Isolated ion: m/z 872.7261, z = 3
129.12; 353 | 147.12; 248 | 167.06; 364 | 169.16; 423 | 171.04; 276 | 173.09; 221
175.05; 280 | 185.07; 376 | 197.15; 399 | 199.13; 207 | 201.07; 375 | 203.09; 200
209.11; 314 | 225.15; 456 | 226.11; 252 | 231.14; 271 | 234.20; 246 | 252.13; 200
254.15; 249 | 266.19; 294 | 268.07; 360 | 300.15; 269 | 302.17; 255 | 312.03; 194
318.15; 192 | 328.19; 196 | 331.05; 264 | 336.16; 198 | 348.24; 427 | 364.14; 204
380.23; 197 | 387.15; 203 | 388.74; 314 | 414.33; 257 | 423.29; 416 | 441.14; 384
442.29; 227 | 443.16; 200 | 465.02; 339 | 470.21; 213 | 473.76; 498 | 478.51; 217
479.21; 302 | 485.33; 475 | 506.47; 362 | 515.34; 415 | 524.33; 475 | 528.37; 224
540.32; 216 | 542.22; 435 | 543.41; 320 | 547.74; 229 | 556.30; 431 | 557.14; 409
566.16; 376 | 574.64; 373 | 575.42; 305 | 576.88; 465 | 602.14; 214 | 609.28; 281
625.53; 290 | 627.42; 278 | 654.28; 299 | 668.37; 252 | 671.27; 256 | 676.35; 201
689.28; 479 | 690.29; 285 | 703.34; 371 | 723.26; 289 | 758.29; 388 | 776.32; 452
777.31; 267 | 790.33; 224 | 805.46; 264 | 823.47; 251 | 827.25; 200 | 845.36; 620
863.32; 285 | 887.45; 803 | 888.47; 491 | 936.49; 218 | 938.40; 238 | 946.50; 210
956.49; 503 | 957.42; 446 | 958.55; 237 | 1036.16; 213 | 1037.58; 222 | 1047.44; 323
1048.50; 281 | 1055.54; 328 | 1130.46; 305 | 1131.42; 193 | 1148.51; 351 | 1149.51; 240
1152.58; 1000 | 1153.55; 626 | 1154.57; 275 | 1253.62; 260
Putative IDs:
1) HSSETFSSTTTVTPVS[Phospho]PSFAHNSK (prob. 0.95)
Formula: C109H167N30O43P
Precursor error: +0.9 ppm
Cleavages seen: 16 of 23
Source protein: Insulin receptor substrate 2 (Irs2, P81122)
Position in protein: 1136-1159
Annotated peaks: 129.12 y1-H2O, 147.12 y1, 197.15 a2, 225.15 b2, 234.20 y2, 312.03 b3, 348.24 y3, 388.74 b7^2, 441.14 b4, 485.33 y4, 542.22 b5, 556.30 y5, 627.42 y12-H3PO4^2, 671.27 b6-H2O, 676.35 y12^2, 689.28 b6, 703.34 y6, 758.29 b7-H2O, 776.32 b7 or y14^2, 790.33 y7, 827.25 y23^3 or y15^2, 845.36 b8-H2O, 863.32 b8, 887.45 y8, 888.47 y8+i, 946.50 b9-H2O, 956.49 y9-H3PO4, 1047.44 b10-H2O, 1055.54 y10-H3PO4, 1148.51 b11-H2O, 1149.51 b11-H2O+i, 1152.58 y11-H3PO4, 1253.62 y12-H3PO4

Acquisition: The biological source of the sample is Mus musculus. Acquisition instrument: Orbitrap Fusion Lumos. Fragment m/z values are accurate only to about 0.5.